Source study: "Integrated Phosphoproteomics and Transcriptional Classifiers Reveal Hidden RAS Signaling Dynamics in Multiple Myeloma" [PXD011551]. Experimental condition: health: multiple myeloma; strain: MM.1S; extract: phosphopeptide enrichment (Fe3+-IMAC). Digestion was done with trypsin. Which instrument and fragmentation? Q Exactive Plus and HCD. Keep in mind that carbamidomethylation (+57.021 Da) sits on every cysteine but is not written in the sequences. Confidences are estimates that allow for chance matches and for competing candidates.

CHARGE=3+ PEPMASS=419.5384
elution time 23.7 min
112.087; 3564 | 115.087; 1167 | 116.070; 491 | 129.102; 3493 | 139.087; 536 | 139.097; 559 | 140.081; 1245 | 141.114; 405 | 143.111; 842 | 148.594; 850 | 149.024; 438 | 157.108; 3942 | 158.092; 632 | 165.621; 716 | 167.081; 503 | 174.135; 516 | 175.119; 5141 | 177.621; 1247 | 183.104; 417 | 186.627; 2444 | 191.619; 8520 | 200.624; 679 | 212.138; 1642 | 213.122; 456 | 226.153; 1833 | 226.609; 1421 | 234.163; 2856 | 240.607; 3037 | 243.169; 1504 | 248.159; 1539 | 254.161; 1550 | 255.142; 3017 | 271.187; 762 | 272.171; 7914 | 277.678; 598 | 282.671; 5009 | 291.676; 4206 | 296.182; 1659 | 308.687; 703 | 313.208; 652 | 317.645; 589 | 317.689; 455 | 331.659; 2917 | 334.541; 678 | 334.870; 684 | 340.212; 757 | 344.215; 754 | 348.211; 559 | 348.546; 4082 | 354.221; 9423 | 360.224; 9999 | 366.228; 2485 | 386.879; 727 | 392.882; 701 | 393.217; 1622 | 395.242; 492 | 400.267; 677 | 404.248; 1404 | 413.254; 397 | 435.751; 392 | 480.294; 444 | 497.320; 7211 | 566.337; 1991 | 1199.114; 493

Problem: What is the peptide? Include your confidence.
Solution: RRS[+79.9663]LS[+79.9663]PKPR [high, 99%]

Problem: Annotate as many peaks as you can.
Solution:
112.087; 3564 [Imm-R-NH3] | 115.087; 1167 [unassigned] | 116.070; 491 [unassigned] | 129.102; 3493 [unassigned] | 139.087; 536 [unassigned] | 139.097; 559 [unassigned] | 140.081; 1245 [unassigned] | 141.114; 405 [unassigned] | 143.111; 842 [unassigned] | 148.594; 850 [b2-NH3^2+] | 149.024; 438 [unassigned] | 157.108; 3942 [b2^2+] | 158.092; 632 [y1-NH3] | 165.621; 716 [unassigned] | 167.081; 503 [unassigned] | 174.135; 516 [unassigned] | 175.119; 5141 [y1] | 177.621; 1247 [unassigned] | 183.104; 417 [unassigned] | 186.627; 2444 [unassigned] | 191.619; 8520 [b3-H3PO4^2+] | 200.624; 679 [unassigned] | 212.138; 1642 [unassigned] | 213.122; 456 [unassigned] | 226.153; 1833 [internal PK] | 226.609; 1421 [unassigned] | 234.163; 2856 [unassigned] | 240.607; 3037 [b3^2+] | 243.169; 1504 [unassigned] | 248.159; 1539 [b4-H3PO4^2+] | 254.161; 1550 [y2-H2O] | 255.142; 3017 [y2-NH3] | 271.187; 762 [unassigned] | 272.171; 7914 [y2] | 277.678; 598 [unassigned] | 282.671; 5009 [unassigned] | 291.676; 4206 [unassigned] | 296.182; 1659 [b2-NH3] | 308.687; 703 [unassigned] | 313.208; 652 [b2] | 317.645; 589 [unassigned] | 317.689; 455 [unassigned] | 331.659; 2917 [b5-H3PO4^2+] | 334.541; 678 [unassigned] | 334.870; 684 [unassigned] | 340.212; 757 [y6-H3PO4^2+] | 344.215; 754 [unassigned] | 348.211; 559 [unassigned] | 348.546; 4082 [unassigned] | 354.221; 9423 [unassigned] | 360.224; 9999 [unassigned] | 366.228; 2485 [unassigned] | 386.879; 727 [parent-H3PO4^3+] | 392.882; 701 [unassigned] | 393.217; 1622 [unassigned] | 395.242; 492 [unassigned] | 400.267; 677 [y3] | 404.248; 1404 [unassigned] | 413.254; 397 [unassigned] | 435.751; 392 [unassigned] | 480.294; 444 [y4-NH3] | 497.320; 7211 [y4] | 566.337; 1991 [y5-H3PO4] | 1199.114; 493 [unassigned]

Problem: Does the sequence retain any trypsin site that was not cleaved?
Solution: 2, located after R1 and R2.

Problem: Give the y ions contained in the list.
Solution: y1, y2, y3 and y4.

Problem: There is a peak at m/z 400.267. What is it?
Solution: The signal at m/z 400.267 corresponds to y3, namely the last 3 residues (KPR), charge 1+.

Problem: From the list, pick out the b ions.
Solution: b2 and b3.